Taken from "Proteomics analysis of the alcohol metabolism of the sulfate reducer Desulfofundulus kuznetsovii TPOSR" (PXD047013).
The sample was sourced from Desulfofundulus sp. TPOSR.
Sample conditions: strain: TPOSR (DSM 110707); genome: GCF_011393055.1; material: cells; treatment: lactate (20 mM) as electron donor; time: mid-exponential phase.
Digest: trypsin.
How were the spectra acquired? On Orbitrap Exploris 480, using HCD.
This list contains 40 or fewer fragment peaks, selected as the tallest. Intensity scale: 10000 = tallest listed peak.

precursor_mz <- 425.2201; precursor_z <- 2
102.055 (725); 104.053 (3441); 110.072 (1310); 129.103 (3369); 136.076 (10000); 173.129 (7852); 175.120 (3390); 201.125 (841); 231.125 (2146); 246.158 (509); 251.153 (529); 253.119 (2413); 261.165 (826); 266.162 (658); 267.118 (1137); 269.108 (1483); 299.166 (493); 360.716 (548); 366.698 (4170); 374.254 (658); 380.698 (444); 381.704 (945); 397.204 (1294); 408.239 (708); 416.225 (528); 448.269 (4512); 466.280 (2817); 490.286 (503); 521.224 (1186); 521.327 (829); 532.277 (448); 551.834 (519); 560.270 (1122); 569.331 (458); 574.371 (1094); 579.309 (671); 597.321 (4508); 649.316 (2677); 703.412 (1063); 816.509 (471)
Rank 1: SLKHMYA (very high, 99%)
Mods: none; Calculated mass: 848.4215 Da; Intensity explained: 66%; Backbone bonds with an ion: 6 of 6; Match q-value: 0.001; Protein: Large ribosomal subunit protein uL18 (rplR, A0A1M6G9C2); Termini: one end was not made by the enzyme
Labelled peaks: {"imm. M": 104.053, "imm. H": 110.072, "imm. Y": 136.076, "a2+": 173.129, "b2+": 201.125, "y2+": 253.119, "internal KH": 266.162, "internal HM": 269.108, "b5++": 299.166, "b6++": 380.698, "y6++": 381.704, "internal KHM": 397.204, "b4-H2O+": 448.269, "b4+": 466.280, "y4+": 521.224, "internal KHMY": 560.270, "b5-H2O+": 579.309, "b5+": 597.321, "y5+": 649.316}